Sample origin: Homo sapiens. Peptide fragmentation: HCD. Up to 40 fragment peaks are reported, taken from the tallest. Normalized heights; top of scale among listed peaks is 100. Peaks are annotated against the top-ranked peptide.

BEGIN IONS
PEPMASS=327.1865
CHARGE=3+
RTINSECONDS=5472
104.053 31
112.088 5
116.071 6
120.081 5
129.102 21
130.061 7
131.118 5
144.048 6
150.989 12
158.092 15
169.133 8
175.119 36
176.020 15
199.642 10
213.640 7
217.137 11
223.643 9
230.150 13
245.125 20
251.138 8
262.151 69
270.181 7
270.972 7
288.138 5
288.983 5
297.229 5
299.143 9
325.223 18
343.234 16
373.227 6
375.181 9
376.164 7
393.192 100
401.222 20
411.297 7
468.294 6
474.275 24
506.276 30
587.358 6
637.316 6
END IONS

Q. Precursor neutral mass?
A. (m/z − 1.00728) × 3 = 978.538 Da.

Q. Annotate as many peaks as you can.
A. {"y1": 175.119, "y2": 262.151, "y3": 393.192, "y4": 506.276, "y5": 637.316, "b2": 230.150, "b3": 343.234, "b4": 474.275, "b5": 587.358, "y1-NH3": 158.092, "y2-NH3": 245.125, "y3-H2O": 375.181, "y3-NH3": 376.164, "b3-H2O": 325.223, "int. KLM": 373.227, "imm(M)": 104.053, "imm(R-NH3)": 112.088}

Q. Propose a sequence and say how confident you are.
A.
1. TKLMLMSR (confidence 0.99)

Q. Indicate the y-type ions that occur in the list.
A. y1, y2, y3, y4 and y5.

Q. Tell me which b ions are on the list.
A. b2, b3, b4 and b5.

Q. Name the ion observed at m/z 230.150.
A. For m/z 230.150, the assignment is b2: the first 2 residues (TK), charge 1+.